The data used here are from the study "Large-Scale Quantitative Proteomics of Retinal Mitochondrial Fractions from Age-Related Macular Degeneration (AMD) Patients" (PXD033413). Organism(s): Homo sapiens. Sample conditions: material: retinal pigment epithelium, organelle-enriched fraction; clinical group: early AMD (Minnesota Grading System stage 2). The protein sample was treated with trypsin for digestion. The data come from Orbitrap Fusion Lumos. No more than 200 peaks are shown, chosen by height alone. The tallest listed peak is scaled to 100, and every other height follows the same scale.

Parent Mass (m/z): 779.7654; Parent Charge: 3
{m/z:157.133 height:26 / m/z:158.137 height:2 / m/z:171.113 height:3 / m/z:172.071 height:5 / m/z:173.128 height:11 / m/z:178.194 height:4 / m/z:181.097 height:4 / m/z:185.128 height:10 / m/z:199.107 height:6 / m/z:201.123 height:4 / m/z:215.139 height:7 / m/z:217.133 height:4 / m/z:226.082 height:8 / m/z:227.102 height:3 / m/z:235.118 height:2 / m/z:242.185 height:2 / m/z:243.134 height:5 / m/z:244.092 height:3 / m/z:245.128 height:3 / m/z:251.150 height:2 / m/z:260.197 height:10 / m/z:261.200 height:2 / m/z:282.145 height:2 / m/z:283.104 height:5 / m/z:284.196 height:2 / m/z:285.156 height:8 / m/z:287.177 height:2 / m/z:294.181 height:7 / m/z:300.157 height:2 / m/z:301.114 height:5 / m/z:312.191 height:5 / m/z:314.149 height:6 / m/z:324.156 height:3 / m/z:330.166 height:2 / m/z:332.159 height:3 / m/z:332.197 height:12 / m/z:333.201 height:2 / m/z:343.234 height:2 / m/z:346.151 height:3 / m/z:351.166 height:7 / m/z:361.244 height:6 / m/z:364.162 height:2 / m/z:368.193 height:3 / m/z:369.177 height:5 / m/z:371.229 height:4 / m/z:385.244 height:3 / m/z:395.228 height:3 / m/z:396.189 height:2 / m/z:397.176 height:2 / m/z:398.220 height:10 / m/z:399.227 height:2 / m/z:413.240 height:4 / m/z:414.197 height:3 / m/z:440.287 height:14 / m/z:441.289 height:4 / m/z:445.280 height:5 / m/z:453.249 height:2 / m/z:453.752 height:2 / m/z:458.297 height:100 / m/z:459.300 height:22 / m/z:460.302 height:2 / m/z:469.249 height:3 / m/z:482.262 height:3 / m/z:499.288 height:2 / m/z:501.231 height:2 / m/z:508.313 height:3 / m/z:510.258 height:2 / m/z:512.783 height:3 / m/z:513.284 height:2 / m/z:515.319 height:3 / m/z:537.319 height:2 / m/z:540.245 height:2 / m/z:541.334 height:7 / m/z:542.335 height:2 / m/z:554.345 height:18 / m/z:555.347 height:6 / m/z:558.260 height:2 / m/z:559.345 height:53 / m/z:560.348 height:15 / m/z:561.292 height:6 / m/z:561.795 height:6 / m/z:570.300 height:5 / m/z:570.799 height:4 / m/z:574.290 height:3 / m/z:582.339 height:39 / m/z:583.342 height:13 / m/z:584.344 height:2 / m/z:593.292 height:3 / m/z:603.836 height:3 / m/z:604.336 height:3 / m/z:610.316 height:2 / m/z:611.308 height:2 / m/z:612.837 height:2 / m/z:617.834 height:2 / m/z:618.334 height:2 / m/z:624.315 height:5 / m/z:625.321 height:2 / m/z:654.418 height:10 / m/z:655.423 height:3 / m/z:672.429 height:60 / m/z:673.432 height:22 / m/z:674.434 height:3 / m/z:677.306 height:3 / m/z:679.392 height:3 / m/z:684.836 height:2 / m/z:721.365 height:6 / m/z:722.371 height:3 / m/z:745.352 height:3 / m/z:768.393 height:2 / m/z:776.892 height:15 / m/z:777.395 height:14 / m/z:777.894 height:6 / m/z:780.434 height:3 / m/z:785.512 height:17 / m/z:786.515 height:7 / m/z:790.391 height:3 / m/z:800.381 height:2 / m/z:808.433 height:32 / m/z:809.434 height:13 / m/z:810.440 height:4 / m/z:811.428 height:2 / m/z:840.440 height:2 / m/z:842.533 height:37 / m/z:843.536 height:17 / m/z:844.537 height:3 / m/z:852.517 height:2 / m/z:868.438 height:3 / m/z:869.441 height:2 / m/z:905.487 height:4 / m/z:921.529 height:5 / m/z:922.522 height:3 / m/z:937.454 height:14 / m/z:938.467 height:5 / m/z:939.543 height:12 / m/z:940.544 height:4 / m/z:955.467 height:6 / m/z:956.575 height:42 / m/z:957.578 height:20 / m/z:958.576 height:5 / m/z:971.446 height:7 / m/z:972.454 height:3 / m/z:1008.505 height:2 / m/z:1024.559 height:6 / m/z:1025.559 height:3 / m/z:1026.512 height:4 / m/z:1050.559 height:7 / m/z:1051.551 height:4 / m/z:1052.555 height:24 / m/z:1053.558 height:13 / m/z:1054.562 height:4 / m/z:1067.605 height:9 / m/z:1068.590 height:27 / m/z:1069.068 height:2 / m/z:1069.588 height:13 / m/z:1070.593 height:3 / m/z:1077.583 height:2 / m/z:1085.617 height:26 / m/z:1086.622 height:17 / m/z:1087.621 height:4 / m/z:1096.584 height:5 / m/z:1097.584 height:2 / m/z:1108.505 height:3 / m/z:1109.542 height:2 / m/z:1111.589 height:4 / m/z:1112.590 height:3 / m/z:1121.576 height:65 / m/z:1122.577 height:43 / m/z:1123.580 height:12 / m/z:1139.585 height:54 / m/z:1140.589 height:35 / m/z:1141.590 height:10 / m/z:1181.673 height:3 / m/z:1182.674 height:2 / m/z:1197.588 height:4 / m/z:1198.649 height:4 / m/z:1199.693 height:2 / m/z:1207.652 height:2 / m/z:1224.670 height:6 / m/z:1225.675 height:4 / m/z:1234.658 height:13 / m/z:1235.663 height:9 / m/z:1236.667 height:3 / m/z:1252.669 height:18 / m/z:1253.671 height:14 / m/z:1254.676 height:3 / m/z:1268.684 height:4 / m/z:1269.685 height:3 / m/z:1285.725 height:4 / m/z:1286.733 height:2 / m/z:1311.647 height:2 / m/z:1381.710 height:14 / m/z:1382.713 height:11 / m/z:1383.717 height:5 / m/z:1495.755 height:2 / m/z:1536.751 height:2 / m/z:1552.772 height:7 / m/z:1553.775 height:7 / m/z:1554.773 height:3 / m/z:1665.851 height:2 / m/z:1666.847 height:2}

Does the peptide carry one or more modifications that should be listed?
No, none.

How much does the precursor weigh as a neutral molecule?
Result 2336.274 Da; calc: (m/z − 1.00728) × 3.

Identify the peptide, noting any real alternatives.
{"AIFLHPEPFSIENGLLTPTLK": "near certain, 99%"}

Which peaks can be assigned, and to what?
260.197: y2 +LK, 361.244: y3 +T, 458.297: y4 +P, 559.345: y5 +T, 672.429: y6 +L, 785.512: y7 +L, 842.533: y8 +G, 956.575: y9 +N, 1085.617: y10 +E, 1285.725: y12 +SI, 185.128: b2 +AI, 332.197: b3 +F, 445.280: b4 +L, 582.339: b5 +H, 679.392: b6 +P, 808.433: b7 +E, 905.487: b8 +P, 453.249: b8(2+), 1052.555: b9 +F, 1139.585: b10 +S, 570.300: b10(2+), 1252.669: b11 +I, 1381.710: b12 +E, 1495.755: b13 +N, 1552.772: b14 +G, 776.892: b14(2+), 1665.851: b15 +L, 242.185: y2-H2O, 343.234: y3-H2O, 440.287: y4-H2O, 541.334: y5-H2O, 654.418: y6-H2O, 939.543: y9-NH3, 1067.605: y10-H2O, 1068.590: y10-NH3, 1181.673: y11-NH3, 1121.576: b10-H2O, 561.292: b10-H2O(2+), 1234.658: b11-H2O, 617.834: b11-H2O(2+), 157.133: a2, 554.345: a5, 780.434: a7, 1024.559: a9, 1111.589: a10, 1224.670: a11, 171.113: internal GL, 172.071: internal NG, 173.128: internal SI-CO, 181.097: internal TP-H2O, 199.107: internal TP, 201.123: internal SI, 215.139: internal LT, 217.133: internal PF-CO, 226.082: internal EN-H2O, 227.102: internal PE, 235.118: internal HP, 243.134: internal IE, 244.092: internal EN, 245.128: internal PF, 251.150: internal LH, 282.145: internal TPT-H2O, 283.104: internal ENG-H2O, 284.196: internal GLL, 285.156: internal NGL, 294.181: internal LTP-H2O, 300.157: internal TPT, 301.114: internal ENG, 312.191: internal LTP, 314.149: internal PFS-H2O, 324.156: internal PEP, 330.166: internal SIE, 332.159: internal PFS, 346.151: internal HPE-H2O, 364.162: internal HPE, 385.244: internal GLLT, 398.220: internal FLH, 413.240: internal LTPT, 414.197: internal IENG, 574.290: internal PFSIE, 158.137: a2 13C, 261.200: y2 13C, 333.201: b3 13C, 399.227: internal FLH 13C, 441.289: y4-H2O 13C, 453.752: b8(2+) 13C, 459.300: y4 13C, 460.302: y4 13C2, 542.335: y5-H2O 13C, 555.347: a5 13C, 560.348: y5 13C, 561.795: b10-H2O(2+) 13C, 570.799: b10(2+) 13C, 583.342: b5 13C, 584.344: b5 13C2, 618.334: b11-H2O(2+) 13C, 655.423: y6-H2O 13C, 673.432: y6 13C, 674.434: y6 13C2, 777.395: b14(2+) 13C, 777.894: b14(2+) 13C2, 786.515: y7 13C, 809.434: b7 13C, 810.440: b7 13C2, 843.536: y8 13C, 844.537: y8 13C2, 940.544: y9-NH3 13C, 957.578: y9 13C, 958.576: y9 13C2, 1025.559: a9 13C, 1053.558: b9 13C, 1054.562: b9 13C2, 1069.588: y10-NH3 13C, 1070.593: y10-NH3 13C2, 1086.622: y10 13C, 1087.621: y10 13C2, 1112.590: a10 13C, 1122.577: b10-H2O 13C, 1123.580: b10-H2O 13C2, 1140.589: b10 13C, 1141.590: b10 13C2, 1182.674: y11-NH3 13C, 1225.675: a11 13C, 1235.663: b11-H2O 13C, 1236.667: b11-H2O 13C2, 1253.671: b11 13C, 1254.676: b11 13C2, 1286.733: y12 13C, 1382.713: b12 13C, 1383.717: b12 13C2, 1553.775: b14 13C, 1554.773: b14 13C2, 1666.847: b15 13C

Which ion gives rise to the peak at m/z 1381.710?
m/z 1381.710 = b12; the first 12 residues (AIFLHPEPFSIE), charge 1+.

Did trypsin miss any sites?
Zero.